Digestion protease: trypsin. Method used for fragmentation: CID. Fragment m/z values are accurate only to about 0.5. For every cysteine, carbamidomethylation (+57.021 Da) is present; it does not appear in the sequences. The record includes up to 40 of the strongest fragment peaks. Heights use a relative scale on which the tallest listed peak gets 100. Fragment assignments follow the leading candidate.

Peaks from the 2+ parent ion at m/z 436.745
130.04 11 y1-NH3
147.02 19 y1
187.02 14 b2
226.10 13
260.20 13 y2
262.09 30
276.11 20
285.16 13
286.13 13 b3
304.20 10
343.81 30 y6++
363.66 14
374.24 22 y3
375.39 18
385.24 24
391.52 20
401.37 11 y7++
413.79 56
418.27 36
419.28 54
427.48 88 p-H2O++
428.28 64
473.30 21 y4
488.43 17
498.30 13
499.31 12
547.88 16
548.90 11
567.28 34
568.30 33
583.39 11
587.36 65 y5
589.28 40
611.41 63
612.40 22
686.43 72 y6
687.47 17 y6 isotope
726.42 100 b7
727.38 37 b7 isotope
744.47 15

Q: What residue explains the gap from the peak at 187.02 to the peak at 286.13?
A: The separation is 99.11, consistent with valine (V) at residue mass 99.07.

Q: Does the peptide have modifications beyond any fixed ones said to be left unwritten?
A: No, none.

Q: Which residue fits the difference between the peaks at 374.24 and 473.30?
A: It works out to 99.06, which fits valine (V) (residue mass 99.07).

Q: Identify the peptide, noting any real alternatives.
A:
* ADVNVNLK (prob. 99%)